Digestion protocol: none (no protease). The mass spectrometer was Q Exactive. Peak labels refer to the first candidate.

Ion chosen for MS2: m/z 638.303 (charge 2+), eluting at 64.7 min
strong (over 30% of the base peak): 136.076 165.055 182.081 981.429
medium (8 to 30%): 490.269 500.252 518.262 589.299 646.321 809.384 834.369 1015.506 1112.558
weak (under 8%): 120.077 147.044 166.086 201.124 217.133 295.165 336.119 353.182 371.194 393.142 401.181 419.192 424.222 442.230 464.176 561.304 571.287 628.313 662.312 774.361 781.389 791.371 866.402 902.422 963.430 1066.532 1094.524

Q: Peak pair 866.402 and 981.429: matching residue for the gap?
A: The spacing of 115.027 matches aspartate (D), whose residue mass is 115.027.

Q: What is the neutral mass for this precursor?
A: The calculation (m/z − 1.00728) × 2 returns 1274.591 Da.

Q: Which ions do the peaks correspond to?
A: 182.08 -> y1; 295.17 -> y2; 419.19 -> b4; 518.26 -> b5; 589.30 -> b6; 646.32 -> b7; 809.38 -> b8; 866.40 -> b9; 981.43 -> b10; 1094.52 -> b11; 401.18 -> b4-H2O; 500.25 -> b5-H2O; 571.29 -> b6-H2O; 628.31 -> b7-H2O; 791.37 -> b8-H2O; 963.43 -> b10-H2O; 217.13 -> a2; 490.27 -> a5; 561.30 -> a6; 781.39 -> a8; 336.12 -> internal-YGD; 371.19 -> internal-PSSV; 393.14 -> internal-GYGD; 442.23 -> internal-PSSVA; 136.08 -> imm(Y)

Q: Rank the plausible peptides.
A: FPSSVAGYGDIY
Certainty: 98%
Alternative assignments: nothing close

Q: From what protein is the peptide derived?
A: Cyclin-dependent kinase 13 (CDK13, Q14004), residues 1400 to 1411.

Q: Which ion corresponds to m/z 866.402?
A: m/z 866.402 is identified as b9, representing the first 9 residues (FPSSVAGYG), charge 1+.